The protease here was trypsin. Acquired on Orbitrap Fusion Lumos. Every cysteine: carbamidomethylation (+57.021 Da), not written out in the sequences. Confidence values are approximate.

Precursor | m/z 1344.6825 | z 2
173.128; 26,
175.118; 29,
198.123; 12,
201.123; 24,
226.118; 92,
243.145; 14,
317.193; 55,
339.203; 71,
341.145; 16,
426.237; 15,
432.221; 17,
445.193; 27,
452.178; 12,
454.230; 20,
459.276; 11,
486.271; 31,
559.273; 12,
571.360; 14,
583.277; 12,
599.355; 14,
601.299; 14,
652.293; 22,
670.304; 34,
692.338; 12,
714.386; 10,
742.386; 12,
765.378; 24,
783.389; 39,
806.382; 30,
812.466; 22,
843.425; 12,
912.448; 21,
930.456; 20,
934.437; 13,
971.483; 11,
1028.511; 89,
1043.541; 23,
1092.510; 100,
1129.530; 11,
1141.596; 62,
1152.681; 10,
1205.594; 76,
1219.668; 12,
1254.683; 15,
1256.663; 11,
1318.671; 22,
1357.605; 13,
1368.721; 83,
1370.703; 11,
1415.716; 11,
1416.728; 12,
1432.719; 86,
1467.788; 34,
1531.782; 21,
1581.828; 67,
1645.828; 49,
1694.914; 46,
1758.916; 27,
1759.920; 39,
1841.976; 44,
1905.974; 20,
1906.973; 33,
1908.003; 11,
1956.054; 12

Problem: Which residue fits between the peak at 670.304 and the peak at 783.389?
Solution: A residue mass of 113.084, that of leucine or isoleucine (L/I), matches the observed gap of 113.085.

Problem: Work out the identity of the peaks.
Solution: 175.118 [y1], 317.193 [y3], 432.221 [y4], 692.338 [y6], 806.382 [y7], 934.437 [y8], 1092.510 [y10], 1205.594 [y11], 1318.671 [y12], 1432.719 [y13], 1531.782 [y14], 1645.828 [y15], 1758.916 [y16], 1905.974 [y17], 201.123 [b2], 445.193 [b4], 670.304 [b6], 783.389 [b7], 930.456 [b8], 1043.541 [b9], 1370.703 [b12], 742.386 [y7-CH4SO], 1028.511 [y10-CH4SO], 1141.596 [y11-CH4SO], 1254.683 [y12-CH4SO], 1368.721 [y13-CH4SO], 1467.788 [y14-CH4SO], 1581.828 [y15-CH4SO], 1694.914 [y16-CH4SO], 1841.976 [y17-CH4SO], 652.293 [b6-H2O], 765.378 [b7-H2O], 912.448 [b8-H2O], 173.128 [a2], 198.123 [internal PQ-CO], 226.118 [internal PQ], 339.203 [internal PQL], 341.145 [internal DPQ], 454.230 [internal DPQL], 486.271 [internal PQLF], 599.355 [internal PQLFL], 1759.920 [y16 iso1], 1906.973 [y17 iso1]

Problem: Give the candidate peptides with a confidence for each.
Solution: SIEDPQLFLNVNILGTQNLM[Oxidation]DAAR
Assignment confidence: very strong, 99%

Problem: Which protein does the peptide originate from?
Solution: dTDP-glucose 4,6-dehydratase (rfbB, A0A2D3LK01), residues 94 to 117; number of other genes with the same peptide: 2.

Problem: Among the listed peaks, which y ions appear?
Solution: y1, y3, y4, y6, y7, y8, y10, y11, y12, y13, y14, y15, y16 and y17.